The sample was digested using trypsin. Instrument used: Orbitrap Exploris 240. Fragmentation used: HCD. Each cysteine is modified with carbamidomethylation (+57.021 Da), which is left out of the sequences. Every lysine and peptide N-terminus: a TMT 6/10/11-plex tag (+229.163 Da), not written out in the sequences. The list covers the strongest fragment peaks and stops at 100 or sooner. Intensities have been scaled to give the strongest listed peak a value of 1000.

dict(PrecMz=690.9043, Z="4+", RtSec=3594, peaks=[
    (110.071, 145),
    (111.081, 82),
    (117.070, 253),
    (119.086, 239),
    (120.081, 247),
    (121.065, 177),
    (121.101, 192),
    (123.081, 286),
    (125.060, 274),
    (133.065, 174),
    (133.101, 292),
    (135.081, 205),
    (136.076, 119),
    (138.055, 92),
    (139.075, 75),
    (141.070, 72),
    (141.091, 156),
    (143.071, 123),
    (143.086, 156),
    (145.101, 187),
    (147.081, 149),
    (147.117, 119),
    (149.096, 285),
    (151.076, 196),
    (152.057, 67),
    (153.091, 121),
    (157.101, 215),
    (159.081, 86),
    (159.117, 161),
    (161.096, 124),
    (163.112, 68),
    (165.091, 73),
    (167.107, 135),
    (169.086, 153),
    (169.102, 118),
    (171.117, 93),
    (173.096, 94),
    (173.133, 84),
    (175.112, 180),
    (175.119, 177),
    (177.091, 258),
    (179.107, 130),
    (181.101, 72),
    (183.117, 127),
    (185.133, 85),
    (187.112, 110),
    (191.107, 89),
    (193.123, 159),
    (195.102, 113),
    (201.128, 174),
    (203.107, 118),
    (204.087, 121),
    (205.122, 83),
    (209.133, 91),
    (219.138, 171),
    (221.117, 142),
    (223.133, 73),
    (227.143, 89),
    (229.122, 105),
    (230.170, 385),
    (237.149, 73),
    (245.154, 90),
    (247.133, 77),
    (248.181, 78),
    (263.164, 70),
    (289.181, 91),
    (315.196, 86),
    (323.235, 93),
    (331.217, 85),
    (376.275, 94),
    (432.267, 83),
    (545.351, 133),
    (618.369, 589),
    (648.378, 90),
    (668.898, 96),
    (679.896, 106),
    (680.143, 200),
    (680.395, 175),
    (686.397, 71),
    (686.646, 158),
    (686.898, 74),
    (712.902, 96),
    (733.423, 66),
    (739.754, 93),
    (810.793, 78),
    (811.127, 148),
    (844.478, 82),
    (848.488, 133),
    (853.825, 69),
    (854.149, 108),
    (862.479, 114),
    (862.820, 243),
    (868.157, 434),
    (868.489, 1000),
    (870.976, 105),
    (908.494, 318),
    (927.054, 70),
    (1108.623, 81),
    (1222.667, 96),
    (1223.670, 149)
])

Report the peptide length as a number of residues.
18 amino acid residues.

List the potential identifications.
TTIFTDAKESSTVFELKR
Estimated confidence: 99%

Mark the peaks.
120.081 → Imm-F
175.119 → y1
230.170 → whole tag
323.235 → y3(2+)
331.217 → b1
432.267 → b2
545.351 → b3
618.369 → y12(3+)
648.378 → y9(2+)
668.898 → b8(2+)
686.397 → p-H2O(4+)
686.646 → p-NH3(4+)
686.898 → p-NH3(4+)+i
712.902 → y10(2+)
733.423 → b9(2+)
810.793 → y17(3+)
811.127 → y17(3+)+i
862.820 → b17(3+)
870.976 → b12(2+)
908.494 → b6
927.054 → y12(2+)
1108.623 → y15(2+)